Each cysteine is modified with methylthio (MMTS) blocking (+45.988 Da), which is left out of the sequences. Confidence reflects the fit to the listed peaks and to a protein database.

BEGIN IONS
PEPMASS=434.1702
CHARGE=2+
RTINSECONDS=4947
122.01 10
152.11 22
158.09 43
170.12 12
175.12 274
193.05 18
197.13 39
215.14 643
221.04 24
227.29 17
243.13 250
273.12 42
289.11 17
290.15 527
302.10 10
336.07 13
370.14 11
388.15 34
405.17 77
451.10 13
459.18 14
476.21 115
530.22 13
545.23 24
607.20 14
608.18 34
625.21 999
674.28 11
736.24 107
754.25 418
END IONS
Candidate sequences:
  ELEGCDR - 45%
  LEEGCDR - 35%
Peak labels, assuming the first: {"y5": 625.21, "a2": 215.14, "y2": 290.15, "y1": 175.12, "b2": 243.13, "y1-NH3": 158.09, "y2-NH3": 273.12, "y5-NH3": 608.18, "y5-H2O": 607.20, "internal EGC": 336.07, "internal EGCD": 451.10}

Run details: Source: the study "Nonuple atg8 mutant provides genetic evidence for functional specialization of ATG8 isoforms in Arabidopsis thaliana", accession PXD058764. The specimen is from Arabidopsis thaliana. Digestion: trypsin. Acquisition details: instrument Orbitrap Exploris 480, fragmentation HCD.